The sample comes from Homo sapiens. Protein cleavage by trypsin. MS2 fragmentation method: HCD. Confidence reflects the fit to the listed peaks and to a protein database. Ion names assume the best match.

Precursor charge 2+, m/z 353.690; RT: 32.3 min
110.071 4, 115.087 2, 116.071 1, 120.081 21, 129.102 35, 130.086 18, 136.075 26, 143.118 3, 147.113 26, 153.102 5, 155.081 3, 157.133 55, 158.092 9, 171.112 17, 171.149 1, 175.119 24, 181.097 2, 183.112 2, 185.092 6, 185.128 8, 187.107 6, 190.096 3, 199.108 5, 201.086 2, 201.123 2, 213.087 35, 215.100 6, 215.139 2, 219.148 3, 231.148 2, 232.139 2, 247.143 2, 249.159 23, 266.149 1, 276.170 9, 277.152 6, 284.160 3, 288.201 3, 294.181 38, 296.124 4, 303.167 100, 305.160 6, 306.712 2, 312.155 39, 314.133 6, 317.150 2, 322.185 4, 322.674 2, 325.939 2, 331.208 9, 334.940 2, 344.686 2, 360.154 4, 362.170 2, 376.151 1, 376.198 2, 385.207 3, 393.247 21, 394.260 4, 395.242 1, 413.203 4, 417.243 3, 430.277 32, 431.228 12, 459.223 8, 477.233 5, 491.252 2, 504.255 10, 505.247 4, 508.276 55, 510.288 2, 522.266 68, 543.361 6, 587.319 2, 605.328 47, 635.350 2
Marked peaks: 120.081: immonium F, 129.102: y1-H2O, 130.086: y1-NH3, 147.113: y1, 171.112: a2, 181.097: b2-H2O, 185.092: internal PD-CO, 187.107: internal DV-CO, 199.108: b2, 213.087: internal PD, 215.100: internal DV, 219.148: internal VF-CO, 247.143: internal VF, 276.170: y2-H2O, 277.152: y2-NH3, 294.181: y2, 296.124: b3-H2O, 303.167: y5(2+), 312.155: internal PDV, 314.133: b3, 344.686: p-H2O(2+), 362.170: internal DVF, 385.207: a4, 393.247: y3, 413.203: b4, 459.223: internal PDVF, 491.252: y4-NH3, 508.276: y4, 587.319: y5-H2O, 605.328: y5
Ranked matches:
  TPDVFK (confidence 0.99)
Formula: C33H51N7O10; Calculated monoisotopic mass: 705.3697 Da; Share of listed intensity explained: 59%; Cleavages seen: 5 of 5; Measured neutral mass: 705.365 Da